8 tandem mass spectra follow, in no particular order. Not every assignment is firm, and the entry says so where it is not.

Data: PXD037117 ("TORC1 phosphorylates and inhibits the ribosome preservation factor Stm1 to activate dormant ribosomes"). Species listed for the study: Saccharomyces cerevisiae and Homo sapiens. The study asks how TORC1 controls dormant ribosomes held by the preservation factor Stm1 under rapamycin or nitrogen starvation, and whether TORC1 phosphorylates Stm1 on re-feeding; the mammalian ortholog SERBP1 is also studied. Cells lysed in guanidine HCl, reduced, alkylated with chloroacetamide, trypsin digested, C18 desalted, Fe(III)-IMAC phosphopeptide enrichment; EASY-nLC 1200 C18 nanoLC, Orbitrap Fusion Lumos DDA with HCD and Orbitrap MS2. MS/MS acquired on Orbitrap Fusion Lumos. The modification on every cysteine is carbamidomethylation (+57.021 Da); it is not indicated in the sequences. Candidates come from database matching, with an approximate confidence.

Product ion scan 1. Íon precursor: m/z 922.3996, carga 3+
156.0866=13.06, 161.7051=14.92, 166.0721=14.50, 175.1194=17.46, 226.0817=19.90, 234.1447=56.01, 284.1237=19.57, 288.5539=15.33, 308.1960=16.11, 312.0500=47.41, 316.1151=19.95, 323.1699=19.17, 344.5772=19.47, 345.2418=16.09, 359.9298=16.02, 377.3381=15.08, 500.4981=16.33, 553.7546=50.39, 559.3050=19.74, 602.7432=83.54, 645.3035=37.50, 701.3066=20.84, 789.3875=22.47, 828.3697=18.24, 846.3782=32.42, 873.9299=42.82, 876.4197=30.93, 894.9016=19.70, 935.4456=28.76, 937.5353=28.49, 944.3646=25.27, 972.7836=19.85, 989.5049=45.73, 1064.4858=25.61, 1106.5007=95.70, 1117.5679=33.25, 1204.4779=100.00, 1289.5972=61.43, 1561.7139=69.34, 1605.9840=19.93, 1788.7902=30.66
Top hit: unknown

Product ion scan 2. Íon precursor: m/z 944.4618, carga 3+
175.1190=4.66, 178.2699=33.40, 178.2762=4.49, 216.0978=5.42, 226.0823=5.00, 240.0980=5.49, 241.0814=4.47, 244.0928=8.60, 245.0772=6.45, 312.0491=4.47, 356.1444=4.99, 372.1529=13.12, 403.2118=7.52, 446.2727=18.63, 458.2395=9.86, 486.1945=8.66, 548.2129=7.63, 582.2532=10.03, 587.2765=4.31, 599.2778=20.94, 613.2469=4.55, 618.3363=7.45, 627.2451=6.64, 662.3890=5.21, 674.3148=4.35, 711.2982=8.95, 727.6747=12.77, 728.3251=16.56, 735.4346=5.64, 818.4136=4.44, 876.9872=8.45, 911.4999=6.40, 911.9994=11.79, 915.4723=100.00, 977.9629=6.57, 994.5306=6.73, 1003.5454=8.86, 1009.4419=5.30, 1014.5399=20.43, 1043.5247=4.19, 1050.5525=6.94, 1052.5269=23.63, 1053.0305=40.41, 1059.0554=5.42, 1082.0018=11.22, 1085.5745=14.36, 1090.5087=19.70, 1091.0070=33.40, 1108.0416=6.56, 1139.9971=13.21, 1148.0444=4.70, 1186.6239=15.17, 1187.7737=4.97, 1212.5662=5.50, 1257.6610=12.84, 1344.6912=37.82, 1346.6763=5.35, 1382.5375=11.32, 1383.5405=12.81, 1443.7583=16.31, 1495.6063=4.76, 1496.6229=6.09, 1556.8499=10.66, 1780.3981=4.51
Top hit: NEQNLEPSS[Phospho]PVLVSATAVPAESKPMR (confidence 0.95)
Mods: phosphorylation on S9 | Elemental formula: C117H196N33O44PS | Calculated monoisotopic mass: 2830.3572 Da | Error: +2.2 ppm
Fragment annotation:
- 915.4723: y8+
- 1053.0305: y20++ iso1
- 1344.6912: y13+
- 1052.5269: y20++
- 599.2778: b5+
- 1014.5399: y9+
- 728.3251: b6+
- 1443.7583: y14+
- 1186.6239: y11+
- 1085.5745: y10+
- 372.1529: b3+
- 1257.6610: y12+
- 911.9994: y18-H3PO4++ iso1
- 1556.8499: y15+
- 582.2532: b5-NH3+
- 458.2395: y8++
- 711.2982: b6-NH3+
- 1003.5454: y20-H3PO4++
- 486.1945: b4+
- 244.0928: b2+
- 876.9872: y17++
- 548.2129: int PSS[Phospho]PV
- 403.2118: y3+
- 618.3363: y5+
- 1108.0416: y21-H2O++
- 911.4999: y18-H3PO4++
- 216.0978: a2+
- 226.0823: b2-H2O+
- 175.1190: y1+
- 818.4136: y7+
- 1043.5247: y20-H2O++

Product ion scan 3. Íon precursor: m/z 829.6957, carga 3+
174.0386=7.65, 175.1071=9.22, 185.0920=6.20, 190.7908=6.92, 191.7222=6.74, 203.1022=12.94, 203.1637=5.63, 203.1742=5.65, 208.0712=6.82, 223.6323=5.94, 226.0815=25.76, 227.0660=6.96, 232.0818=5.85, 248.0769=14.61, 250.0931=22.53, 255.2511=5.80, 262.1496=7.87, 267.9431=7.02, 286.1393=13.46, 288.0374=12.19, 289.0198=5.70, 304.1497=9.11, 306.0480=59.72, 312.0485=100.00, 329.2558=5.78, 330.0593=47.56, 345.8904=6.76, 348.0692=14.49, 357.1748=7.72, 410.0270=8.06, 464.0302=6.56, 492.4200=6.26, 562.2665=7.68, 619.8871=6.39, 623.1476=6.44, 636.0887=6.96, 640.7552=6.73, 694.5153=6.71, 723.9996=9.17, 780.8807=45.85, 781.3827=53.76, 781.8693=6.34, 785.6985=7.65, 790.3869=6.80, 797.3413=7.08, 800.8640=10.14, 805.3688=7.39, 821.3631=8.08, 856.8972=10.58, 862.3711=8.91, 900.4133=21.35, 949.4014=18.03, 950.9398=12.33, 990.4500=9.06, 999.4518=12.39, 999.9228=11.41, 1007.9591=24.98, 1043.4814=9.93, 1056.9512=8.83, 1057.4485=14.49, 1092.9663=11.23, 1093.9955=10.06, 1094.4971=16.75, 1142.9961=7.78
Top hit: no confident match

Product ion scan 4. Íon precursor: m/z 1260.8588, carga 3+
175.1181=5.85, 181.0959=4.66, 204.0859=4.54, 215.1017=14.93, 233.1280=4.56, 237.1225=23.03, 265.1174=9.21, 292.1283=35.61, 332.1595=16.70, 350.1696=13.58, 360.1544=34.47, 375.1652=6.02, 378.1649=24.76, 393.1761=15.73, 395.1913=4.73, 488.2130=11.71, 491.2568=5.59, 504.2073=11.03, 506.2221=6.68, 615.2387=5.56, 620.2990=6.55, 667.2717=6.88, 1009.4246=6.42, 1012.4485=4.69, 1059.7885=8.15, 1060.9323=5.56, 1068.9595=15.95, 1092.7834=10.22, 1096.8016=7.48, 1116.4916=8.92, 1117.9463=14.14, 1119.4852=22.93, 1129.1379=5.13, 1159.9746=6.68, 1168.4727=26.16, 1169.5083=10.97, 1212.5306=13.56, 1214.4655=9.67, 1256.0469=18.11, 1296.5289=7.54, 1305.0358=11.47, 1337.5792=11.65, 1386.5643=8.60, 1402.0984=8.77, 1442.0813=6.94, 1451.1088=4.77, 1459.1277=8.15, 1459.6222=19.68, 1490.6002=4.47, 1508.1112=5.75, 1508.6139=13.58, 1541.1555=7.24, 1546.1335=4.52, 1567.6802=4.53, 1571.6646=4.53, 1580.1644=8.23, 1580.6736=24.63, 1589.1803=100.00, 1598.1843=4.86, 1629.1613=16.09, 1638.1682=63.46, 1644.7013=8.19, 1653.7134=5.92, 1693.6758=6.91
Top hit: no reliable match

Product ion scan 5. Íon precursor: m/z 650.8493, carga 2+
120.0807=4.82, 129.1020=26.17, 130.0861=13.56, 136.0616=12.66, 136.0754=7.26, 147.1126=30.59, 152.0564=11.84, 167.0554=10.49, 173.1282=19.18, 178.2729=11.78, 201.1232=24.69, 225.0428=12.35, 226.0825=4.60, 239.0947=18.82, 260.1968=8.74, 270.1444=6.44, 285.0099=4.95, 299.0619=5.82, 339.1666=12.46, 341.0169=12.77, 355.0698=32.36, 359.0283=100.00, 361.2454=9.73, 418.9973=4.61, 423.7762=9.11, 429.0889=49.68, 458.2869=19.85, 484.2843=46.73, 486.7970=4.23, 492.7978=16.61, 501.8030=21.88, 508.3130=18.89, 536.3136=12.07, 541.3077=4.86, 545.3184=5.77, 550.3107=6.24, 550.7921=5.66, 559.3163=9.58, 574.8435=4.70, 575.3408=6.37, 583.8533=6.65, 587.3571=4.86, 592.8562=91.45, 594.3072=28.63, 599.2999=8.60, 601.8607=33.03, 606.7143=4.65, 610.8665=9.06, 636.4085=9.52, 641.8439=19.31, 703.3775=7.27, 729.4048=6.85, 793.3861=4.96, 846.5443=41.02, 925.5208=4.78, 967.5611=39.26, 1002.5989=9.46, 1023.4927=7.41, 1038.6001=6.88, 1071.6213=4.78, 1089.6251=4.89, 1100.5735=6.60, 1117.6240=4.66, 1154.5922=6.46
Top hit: LSSS[Phospho]PLKFTLK (confidence 0.95)
Mods: phosphorylation on S4 | Elemental formula: C57H98N13O19P | Calculated monoisotopic mass: 1299.6840 Da | Error: +0.1 ppm
Fragment annotation:
- 846.5443: y7+
- 601.8607: prec-H3PO4++
- 147.1126: y1+
- 594.3072: y10++
- 129.1020: y1-H2O+
- 201.1232: b2+
- 501.8030: y9-H3PO4++
- 458.2869: y8-H3PO4++
- 641.8439: prec-H2O++
- 173.1282: a2+
- 508.3130: y4+
- 130.0861: y1-NH3+
- 361.2454: y3+
- 636.4085: y5+
- 1002.5989: y9-H3PO4+
- 423.7762: y7++
- 260.1968: y2+
- 1023.4927: b9-H2O+
- 1100.5735: y9+
- 1154.5922: b10+
- 270.1444: b3-H2O+
- 545.3184: y10-H3PO4++
- 550.7921: y9++
- 793.3861: b7+
- 1089.6251: y10-H3PO4+
- 587.3571: int PLKFT
- 120.0807: F immonium

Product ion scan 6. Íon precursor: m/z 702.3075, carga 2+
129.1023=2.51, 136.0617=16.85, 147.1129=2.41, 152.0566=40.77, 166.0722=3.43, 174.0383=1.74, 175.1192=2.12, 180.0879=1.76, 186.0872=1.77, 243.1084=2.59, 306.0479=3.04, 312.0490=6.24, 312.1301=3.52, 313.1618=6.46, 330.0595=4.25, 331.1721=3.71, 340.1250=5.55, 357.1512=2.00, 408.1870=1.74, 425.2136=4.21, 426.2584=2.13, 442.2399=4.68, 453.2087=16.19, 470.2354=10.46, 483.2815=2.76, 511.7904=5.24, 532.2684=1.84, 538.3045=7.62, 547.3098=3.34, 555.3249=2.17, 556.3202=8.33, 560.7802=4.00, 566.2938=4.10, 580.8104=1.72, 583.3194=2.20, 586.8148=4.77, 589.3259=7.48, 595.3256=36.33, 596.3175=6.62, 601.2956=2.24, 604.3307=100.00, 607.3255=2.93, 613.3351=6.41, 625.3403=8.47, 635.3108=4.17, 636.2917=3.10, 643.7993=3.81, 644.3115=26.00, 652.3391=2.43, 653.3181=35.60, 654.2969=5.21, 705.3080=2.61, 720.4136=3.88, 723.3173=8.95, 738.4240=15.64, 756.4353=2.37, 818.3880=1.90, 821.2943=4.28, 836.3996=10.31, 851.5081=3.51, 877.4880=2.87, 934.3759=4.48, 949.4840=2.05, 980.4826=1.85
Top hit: GGAGNIIS[Phospho]PKS[Phospho]SR (confidence 0.55) / GGAGNIIS[Phospho]PKSS[Phospho]R (confidence 0.45)
The site of the modification is ambiguous.
Fragment annotation (first sequence):
- 653.3181: prec-H3PO4++
- 453.2087: b6-NH3+
- 470.2354: b6+
- 836.3996: y7-H3PO4+
- 723.3173: y6-H3PO4+
- 556.3202: y5-H3PO4+
- 340.1250: b5-NH3+
- 654.2969: y5+
- 442.2399: a6+
- 934.3759: y7+
- 821.2943: y6+
- 566.2938: b7-NH3+
- 560.7802: y10-H3PO4++
- 331.1721: y3-H3PO4+
- 636.2917: y5-H2O+
- 877.4880: b10-H3PO4+
- 243.1084: b4+
- 652.3391: b8-H3PO4+
- 583.3194: b7+
- 555.3249: a7+
- 175.1192: y1+
- 949.4840: y8-H3PO4+
- 357.1512: b5+
- 532.2684: y9-H3PO4++
- 186.0872: b3+

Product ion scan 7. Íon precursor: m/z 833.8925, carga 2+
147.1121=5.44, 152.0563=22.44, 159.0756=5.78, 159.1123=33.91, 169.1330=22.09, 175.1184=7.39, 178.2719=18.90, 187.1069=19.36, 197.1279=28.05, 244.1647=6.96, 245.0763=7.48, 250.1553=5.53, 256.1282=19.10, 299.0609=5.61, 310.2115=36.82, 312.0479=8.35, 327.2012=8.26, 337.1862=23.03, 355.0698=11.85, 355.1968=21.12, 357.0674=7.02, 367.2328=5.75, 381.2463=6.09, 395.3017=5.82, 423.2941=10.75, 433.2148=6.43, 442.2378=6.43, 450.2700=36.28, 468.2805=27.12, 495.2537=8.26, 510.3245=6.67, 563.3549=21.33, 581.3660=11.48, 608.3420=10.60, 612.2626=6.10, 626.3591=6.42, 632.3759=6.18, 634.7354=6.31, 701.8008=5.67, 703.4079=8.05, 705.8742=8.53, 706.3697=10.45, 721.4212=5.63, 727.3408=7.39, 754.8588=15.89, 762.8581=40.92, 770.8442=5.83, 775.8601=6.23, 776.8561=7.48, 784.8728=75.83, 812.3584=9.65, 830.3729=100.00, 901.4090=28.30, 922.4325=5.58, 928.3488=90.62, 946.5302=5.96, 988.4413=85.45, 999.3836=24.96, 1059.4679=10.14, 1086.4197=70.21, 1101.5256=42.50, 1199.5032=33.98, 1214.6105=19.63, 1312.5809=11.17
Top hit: SAPVLLSAPSSGS[Phospho]NSGR (confidence 0.40) / SAPVLLSAPSS[Phospho]GSNSGR (confidence 0.30) / SAPVLLSAPS[Phospho]SGSNSGR (confidence 0.20)
The site of the modification is ambiguous.
Fragment annotation (first sequence):
- 830.3729: y9-H3PO4+
- 928.3488: y9+
- 988.4413: y11-H3PO4+
- 1086.4197: y11+
- 1101.5256: y12-H3PO4+
- 310.2115: int PVL
- 450.2700: b5-H2O+
- 1199.5032: y12+
- 901.4090: y10-H3PO4+
- 197.1279: int PV
- 468.2805: b5+
- 999.3836: y10+
- 337.1862: b4-H2O+
- 169.1330: int PV-CO
- 563.3549: b6-H2O+
- 355.1968: b4+
- 1214.6105: y13-H3PO4+
- 256.1282: b3+
- 754.8588: y15++
- 581.3660: b6+
- 1312.5809: y13+
- 423.2941: int PVLL
- 706.3697: y15-H3PO4++ iso1
- 705.8742: y15-H3PO4++
- 327.2012: a4+
- 175.1184: y1+
- 510.3245: int PVLLS
- 433.2148: y4+
- 381.2463: int APVL
- 159.0756: b2+
- 721.4212: b8-H2O+

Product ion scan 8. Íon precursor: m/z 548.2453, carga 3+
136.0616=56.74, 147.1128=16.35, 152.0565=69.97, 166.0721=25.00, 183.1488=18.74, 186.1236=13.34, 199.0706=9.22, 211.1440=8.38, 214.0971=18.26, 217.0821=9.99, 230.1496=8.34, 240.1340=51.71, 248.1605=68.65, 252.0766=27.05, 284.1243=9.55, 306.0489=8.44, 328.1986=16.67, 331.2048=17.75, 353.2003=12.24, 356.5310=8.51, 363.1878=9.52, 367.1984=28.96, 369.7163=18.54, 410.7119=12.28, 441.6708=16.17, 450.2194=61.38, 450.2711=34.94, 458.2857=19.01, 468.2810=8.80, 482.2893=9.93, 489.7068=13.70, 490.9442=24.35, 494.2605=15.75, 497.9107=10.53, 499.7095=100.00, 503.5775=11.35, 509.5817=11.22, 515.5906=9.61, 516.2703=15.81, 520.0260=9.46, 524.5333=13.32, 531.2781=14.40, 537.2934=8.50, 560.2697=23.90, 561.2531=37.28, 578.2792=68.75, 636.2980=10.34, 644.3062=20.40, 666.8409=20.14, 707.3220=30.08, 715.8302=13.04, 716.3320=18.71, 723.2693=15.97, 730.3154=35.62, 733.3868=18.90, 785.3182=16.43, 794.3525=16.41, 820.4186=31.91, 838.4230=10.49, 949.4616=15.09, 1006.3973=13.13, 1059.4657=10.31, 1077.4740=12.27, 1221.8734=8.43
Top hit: EKPIVS[Phospho]DSEQSDTK (confidence 0.98)
Mods: phosphorylation on S6 | Elemental formula: C64H108N17O31P | Calculated monoisotopic mass: 1641.7135 Da | Error: +0.4 ppm
Fragment annotation:
- 578.2792: y5+
- 248.1605: y2+
- 450.2194: y4+
- 240.1340: b2-H2O+
- 561.2531: y5-NH3+
- 450.2711: b4-H2O+
- 707.3220: y6+
- 560.2697: y5-H2O+
- 644.3062: y12-H3PO4++
- 716.3320: b6-H2O+
- 794.3525: y7+
- 147.1128: y1+
- 489.7068: y9-H3PO4++
- 1077.4740: y10-H3PO4+
- 838.4230: b8-H3PO4+
- 515.5906: prec-H3PO4+++
- 363.1878: y3+
- 468.2810: b4+
- 230.1496: a2+